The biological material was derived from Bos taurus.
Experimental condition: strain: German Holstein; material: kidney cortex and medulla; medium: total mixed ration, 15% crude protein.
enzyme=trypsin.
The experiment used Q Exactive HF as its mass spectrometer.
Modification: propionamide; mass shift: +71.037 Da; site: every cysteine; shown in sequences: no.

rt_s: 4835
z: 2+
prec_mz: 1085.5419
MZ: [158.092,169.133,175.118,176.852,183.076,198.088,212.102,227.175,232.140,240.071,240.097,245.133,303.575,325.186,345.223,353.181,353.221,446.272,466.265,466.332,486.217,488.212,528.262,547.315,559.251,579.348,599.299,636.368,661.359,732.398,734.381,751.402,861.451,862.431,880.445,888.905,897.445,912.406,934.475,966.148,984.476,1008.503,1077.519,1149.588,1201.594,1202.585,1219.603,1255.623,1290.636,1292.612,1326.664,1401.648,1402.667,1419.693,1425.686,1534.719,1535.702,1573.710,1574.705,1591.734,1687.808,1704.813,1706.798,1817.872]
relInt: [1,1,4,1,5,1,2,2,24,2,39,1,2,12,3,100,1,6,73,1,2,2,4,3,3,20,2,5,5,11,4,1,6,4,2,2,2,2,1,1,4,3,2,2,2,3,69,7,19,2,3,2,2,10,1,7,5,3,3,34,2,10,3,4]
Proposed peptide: (fo)-PGGLLLGDEAPNFEANTTIGR, highly likely
PTMs: formylation on the N-terminus
Elemental formula: C94H148N26O33
Calculated mass: 2169.0702 Da
Precursor error: -0.4 ppm
Explained intensity: 89%
Bond coverage: 18 of 20
Source protein: Peroxiredoxin-6 (PRDX6, O77834)
Peak labels: y1-NH3 (158.092), y1 (175.118), b2 (183.076), a3 (212.102), int LL (227.175), y2 (232.140), b3 (240.097), a4 (325.186), y3 (345.223), b4 (353.181), y4 (446.272), b5 (466.265), int PNFE (488.212), y5 (547.315), int PNFEA (559.251), b6 (579.348), b7 (636.368), y6 (661.359), y7 (732.398), b8 (751.402), y8 (861.451), b9-H2O (862.431), b9 (880.445), y9 (1008.503), y11-H2O (1201.594), y11-NH3 (1202.585), y11 (1219.603), y12 (1290.636), b13-NH3 (1292.612), y13-NH3 (1402.667), y13 (1419.693), y14 (1534.719), y15-H2O (1573.710), y15-NH3 (1574.705), y15 (1591.734), y16-NH3 (1687.808), y16 (1704.813), b17-H2O (1706.798)